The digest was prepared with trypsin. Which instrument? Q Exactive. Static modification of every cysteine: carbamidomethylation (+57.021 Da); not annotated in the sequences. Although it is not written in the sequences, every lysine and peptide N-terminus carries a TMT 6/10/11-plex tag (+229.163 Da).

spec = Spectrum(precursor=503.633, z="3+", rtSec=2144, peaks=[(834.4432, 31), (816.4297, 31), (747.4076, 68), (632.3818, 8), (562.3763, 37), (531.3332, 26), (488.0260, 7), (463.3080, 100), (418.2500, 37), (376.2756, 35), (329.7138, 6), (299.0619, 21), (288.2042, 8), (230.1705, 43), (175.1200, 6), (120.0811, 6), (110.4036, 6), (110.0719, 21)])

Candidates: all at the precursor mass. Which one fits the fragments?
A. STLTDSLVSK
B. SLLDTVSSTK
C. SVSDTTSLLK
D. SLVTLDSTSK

STLTDSLVSK (A). Series b and y, matched ions: 8 for A, 1 for B, 1 for C and 2 for D.

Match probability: 99%
Explained peaks: 463.3080 -> y2; 747.4076 -> b5; 230.1705 -> cleaved tag; 418.2500 -> b2; 562.3763 -> y3; 376.2756 -> y1; 816.4297 -> b6-H2O; 834.4432 -> b6; 531.3332 -> b3; 632.3818 -> b4